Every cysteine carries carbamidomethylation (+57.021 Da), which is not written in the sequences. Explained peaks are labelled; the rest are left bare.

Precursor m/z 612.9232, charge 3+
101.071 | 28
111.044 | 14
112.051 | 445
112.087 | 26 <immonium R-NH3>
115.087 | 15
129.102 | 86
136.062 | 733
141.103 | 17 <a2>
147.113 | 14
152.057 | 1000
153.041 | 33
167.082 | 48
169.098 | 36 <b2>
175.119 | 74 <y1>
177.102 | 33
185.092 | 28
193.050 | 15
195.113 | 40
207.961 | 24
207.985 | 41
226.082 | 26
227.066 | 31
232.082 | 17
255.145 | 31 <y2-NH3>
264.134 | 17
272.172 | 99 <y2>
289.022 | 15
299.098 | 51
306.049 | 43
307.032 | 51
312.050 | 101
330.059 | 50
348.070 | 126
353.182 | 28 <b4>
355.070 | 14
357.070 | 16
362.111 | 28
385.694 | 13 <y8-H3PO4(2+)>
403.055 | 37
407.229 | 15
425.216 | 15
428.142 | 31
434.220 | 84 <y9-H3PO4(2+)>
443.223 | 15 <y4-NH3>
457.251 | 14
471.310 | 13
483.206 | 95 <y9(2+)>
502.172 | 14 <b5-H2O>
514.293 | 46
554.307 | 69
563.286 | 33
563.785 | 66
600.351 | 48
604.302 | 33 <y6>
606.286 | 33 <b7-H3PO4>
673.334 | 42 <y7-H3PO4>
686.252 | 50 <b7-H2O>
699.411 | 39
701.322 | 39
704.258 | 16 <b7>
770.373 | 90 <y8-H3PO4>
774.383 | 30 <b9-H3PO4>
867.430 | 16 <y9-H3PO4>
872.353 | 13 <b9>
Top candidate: APSPS(+79.97)PSPAPPS(+79.97)GSSTPR (prob. 55%); alternatively APS(+79.97)PSPSPAPPS(+79.97)GSSTPR (prob. 15%); alternatively APSPSPS(+79.97)PAPPS(+79.97)GSSTPR (prob. 5%); alternatively APSPS(+79.97)PSPAPPSGSST(+79.97)PR (prob. 5%)
The fragments leave the site open.
Protein: DnaJ domain-containing protein (NCU06052, Q7S4Z8); Residues: 181-198; Protein's organism: Neurospora crassa

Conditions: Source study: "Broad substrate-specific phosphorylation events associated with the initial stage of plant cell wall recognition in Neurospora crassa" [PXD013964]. The origin of the sample is Neurospora crassa. The proteins were cleaved with trypsin. Instrument used: Q Exactive.